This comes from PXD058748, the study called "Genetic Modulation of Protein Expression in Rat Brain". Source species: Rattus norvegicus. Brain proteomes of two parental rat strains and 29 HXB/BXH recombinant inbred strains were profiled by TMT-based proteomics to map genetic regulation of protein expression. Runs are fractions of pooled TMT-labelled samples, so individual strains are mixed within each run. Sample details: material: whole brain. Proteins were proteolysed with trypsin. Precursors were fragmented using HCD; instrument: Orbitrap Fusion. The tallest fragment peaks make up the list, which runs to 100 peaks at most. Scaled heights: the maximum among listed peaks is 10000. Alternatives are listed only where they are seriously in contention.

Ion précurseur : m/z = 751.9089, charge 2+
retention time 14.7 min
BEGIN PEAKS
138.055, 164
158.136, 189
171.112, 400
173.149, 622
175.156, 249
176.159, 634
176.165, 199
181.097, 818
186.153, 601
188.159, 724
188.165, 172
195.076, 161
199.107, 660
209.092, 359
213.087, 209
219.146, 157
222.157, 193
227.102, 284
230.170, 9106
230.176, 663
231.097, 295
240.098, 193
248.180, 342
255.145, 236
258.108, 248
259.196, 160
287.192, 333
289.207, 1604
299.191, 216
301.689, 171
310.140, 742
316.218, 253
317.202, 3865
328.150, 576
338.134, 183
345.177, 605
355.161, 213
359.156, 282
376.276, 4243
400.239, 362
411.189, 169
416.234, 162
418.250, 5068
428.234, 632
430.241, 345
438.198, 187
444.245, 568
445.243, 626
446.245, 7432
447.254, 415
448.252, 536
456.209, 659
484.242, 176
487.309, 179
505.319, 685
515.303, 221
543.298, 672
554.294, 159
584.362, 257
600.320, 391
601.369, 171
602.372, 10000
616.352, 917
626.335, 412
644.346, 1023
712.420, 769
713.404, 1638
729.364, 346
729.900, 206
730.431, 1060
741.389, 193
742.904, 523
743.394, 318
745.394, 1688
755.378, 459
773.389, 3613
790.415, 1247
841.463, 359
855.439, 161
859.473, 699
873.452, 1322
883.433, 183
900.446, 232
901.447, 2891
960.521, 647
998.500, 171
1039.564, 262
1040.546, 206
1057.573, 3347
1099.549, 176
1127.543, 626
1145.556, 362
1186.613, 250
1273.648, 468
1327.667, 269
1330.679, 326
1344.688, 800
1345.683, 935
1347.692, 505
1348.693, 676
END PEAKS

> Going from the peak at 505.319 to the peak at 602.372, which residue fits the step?
The difference is 97.053, which corresponds to proline (P), residue mass 97.053.

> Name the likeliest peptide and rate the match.
[TMT6plex]-SEPTEQPEK[TMT6plex]
Confidence: confident, 99%
Competing matches: none

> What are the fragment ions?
[(376.276, "y1"), (505.319, "y2"), (602.372, "y3"), (730.431, "y4"), (859.473, "y5"), (430.241, "y5^2+"), (960.521, "y6"), (1057.573, "y7"), (1186.613, "y8"), (317.202, "b1"), (446.245, "b2"), (543.298, "b3"), (644.346, "b4"), (773.389, "b5"), (901.447, "b6"), (998.500, "b7"), (1127.543, "b8"), (487.309, "y2-H2O"), (584.362, "y3-H2O"), (712.420, "y4-H2O"), (713.404, "y4-NH3"), (841.463, "y5-H2O"), (1039.564, "y7-H2O"), (1040.546, "y7-NH3"), (428.234, "b2-H2O"), (626.335, "b4-H2O"), (755.378, "b5-H2O"), (883.433, "b6-H2O"), (289.207, "a1"), (418.250, "a2"), (515.303, "a3"), (616.352, "a4"), (745.394, "a5"), (873.452, "a6"), (1099.549, "a8"), (742.904, "prec-H2O^2+"), (743.394, "prec-NH3^2+"), (171.112, "internal PT-CO"), (181.097, "internal PT-H2O"), (199.107, "internal PT"), (209.092, "internal EP-H2O"), (213.087, "internal TE-H2O"), (227.102, "internal EP"), (231.097, "internal TE"), (240.098, "internal EQ-H2O"), (258.108, "internal EQ"), (310.140, "internal EPT-H2O"), (328.150, "internal EPT"), (355.161, "internal EQP"), (359.156, "internal TEQ"), (456.209, "internal PTEQ"), (230.170, "tag ion")]

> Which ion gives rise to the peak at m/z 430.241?
mz=430.241; ion=y5^2+; description=the last 5 residues (EQPEK), charge 2+

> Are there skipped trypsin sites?
None were missed.

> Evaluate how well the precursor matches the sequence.
Using the theoretical m/z of 751.9088, one obtains an error of +0.2 ppm.

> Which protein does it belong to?
Atlastin-1 (Atl1, Q6PST4), residues 547 to 555.